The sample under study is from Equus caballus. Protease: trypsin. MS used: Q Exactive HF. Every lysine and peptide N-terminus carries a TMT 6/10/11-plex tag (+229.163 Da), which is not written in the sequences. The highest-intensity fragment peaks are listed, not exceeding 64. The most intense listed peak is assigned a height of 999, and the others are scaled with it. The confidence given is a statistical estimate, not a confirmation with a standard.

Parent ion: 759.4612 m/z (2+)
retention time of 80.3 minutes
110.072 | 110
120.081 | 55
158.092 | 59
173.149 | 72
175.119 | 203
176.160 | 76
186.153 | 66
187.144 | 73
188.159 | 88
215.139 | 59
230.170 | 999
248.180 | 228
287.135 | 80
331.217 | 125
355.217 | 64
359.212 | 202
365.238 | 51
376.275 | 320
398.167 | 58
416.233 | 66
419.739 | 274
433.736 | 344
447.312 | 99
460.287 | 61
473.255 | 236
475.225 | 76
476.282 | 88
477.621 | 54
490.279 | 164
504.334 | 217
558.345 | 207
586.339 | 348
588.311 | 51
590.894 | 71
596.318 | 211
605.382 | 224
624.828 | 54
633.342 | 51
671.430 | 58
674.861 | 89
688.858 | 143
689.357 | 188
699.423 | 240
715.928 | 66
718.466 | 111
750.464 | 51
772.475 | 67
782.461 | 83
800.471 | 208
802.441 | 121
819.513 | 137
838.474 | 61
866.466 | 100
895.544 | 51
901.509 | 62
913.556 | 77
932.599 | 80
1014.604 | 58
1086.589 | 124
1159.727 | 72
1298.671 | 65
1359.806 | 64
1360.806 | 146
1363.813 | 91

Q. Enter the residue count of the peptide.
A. A total of 11 residues.

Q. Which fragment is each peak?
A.
- 376.275: y1
- 447.312: y2
- 504.334: y3
- 605.382: y4
- 718.466: y5
- 819.513: y6
- 932.599: y7
- 1159.727: y10
- 359.212: b1
- 416.233: b2
- 473.255: b3
- 586.339: b4
- 699.423: b5
- 800.471: b6
- 913.556: b7
- 1014.604: b8
- 782.461: b6-H2O
- 895.544: b7-H2O
- 331.217: a1
- 558.345: a4
- 671.430: a5
- 772.475: a6
- 750.464: precursor-H2O++
- 230.170: tag ion

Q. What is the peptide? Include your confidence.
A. EGGLLTLTGAK
Conf.: high
Other possibilities: none